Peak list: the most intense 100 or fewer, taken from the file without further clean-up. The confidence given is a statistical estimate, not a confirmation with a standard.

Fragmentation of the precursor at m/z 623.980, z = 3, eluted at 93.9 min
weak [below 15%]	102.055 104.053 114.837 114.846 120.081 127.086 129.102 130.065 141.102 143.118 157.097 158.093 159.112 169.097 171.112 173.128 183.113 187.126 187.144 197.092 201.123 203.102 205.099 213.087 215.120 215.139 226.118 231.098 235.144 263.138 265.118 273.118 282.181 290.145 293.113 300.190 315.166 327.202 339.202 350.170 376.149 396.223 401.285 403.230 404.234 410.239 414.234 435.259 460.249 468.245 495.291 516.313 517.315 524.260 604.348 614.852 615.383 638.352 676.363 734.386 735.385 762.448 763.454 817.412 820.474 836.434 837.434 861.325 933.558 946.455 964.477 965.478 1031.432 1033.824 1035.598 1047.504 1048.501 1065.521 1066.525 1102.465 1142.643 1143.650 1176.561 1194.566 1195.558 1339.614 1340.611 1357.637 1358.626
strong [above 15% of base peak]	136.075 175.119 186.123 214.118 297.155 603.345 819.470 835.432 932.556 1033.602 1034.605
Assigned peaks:
175.119 → y1
290.145 → y2
403.230 → y3
516.313 → y4
603.345 → y5
734.386 → y6
835.432 → y7
964.477 → y8
1065.521 → y9
1194.566 → y10
1357.637 → y11
214.118 → b2
327.202 → b3
414.234 → b4
676.363 → b6
158.093 → y1-NH3
273.118 → y2-NH3
1047.504 → y9-H2O
524.260 → y9-H2O²⁺
1176.561 → y10-H2O
1339.614 → y11-H2O
197.092 → b2-NH3
396.223 → b4-H2O
495.291 → b5-H2O
186.123 → a2
173.128 → internal IS-CO
183.113 → internal IS-H2O
201.123 → internal IS
203.102 → internal ET-CO
213.087 → internal ET-H2O
231.098 → internal ET
235.144 → internal VY-CO
263.138 → internal VY
265.118 → internal YE-CO
282.181 → internal VIS-H2O
293.113 → internal YE
300.190 → internal VIS
350.170 → internal SVY
102.055 → imm(E)
104.053 → imm(M)
136.075 → imm(Y)
187.126 → a2 13C
215.120 → b2 13C
404.234 → y3 13C
517.315 → y4 13C
604.348 → y5 13C
735.385 → y6 13C
836.434 → y7 13C
837.434 → y7 13C2
965.478 → y8 13C
1048.501 → y9-H2O 13C
1066.525 → y9 13C
1340.611 → y11-H2O 13C
Plausible peptides:
  NVISVYETETMSLLDR (confident, 99%)
Modifications: none; Molecular formula: C80H132N20O29S; Cleavages seen: 14 of 15; Species: Marchantia polymorpha
Likely also present: NVTLGFVDLLR (2+, m/z 623.86): b3 315.166, y3 401.285, y5 615.383, y6 762.448, y7 819.470, y8 932.556, y9 1033.602

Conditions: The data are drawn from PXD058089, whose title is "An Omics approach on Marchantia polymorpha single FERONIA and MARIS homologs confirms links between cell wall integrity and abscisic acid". Sample: Marchantia polymorpha. Conditions of this sample: run type: fraction series; material: thallus with rhizoids; pooled conditions: Tak-1, Tak-2, Mpfer-1, Mpmri-1; extract: strong cation exchange fractionation; fraction: SCX fraction 8. Proteolysis was carried out with trypsin. Instrument: Q Exactive Plus (fragmentation by HCD).